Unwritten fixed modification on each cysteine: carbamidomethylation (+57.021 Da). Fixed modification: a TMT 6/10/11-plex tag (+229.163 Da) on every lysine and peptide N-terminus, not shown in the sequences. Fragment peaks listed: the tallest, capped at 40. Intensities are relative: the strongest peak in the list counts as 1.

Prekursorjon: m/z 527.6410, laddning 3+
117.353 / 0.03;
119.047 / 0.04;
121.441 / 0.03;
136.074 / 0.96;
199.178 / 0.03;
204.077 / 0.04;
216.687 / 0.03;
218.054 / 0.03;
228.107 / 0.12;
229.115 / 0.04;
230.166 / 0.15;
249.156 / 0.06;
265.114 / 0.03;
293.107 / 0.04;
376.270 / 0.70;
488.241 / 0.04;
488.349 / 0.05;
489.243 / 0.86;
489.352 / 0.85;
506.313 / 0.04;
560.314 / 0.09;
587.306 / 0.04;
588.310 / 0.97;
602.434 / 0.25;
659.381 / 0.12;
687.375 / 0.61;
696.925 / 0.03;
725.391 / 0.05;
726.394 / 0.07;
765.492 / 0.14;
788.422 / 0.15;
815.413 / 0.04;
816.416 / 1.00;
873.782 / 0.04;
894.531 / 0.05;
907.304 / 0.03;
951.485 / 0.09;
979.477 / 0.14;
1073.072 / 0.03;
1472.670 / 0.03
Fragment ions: y(1) at 376.270 | y(2) at 489.352 | y(3) at 602.434 | y(4) at 765.492 | y(5) at 894.531 | b(3) at 489.243 | b(4) at 588.310 | b(5) at 687.375 | b(6) at 816.416 | b(7) at 979.477 | a(4) at 560.314 | a(5) at 659.381 | a(6) at 788.422 | a(7) at 951.485 | int(VE) at 229.115 | int(EY-CO) at 265.114 | int(EY) at 293.107 | Imm-Y at 136.074 | tag ion at 230.166
Assignment: SGDVVEYLLK
Certainty: 99%
Modifications: only the fixed ones; Formula: C67[13C]8H123N13[15N]2O21; Calculated monoisotopic mass: 1579.9227 Da; Explained intensity: 89%; Order not shown by the fragments: S1-D3

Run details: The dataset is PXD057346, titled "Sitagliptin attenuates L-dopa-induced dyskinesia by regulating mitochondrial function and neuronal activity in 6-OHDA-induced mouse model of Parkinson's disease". The sample analysed here came from Mus musculus. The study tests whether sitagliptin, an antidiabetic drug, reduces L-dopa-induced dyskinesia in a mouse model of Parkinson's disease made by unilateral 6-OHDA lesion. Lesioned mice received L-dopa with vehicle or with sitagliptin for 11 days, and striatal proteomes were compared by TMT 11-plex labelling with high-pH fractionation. Sample details: run type: fraction series; material: striatum; mixed conditions: vehicle + L-dopa and sitagliptin + L-dopa; fraction: fraction 03. The sample was digested using trypsin. Instrument used: Orbitrap Exploris 240. Fragmentation used: HCD.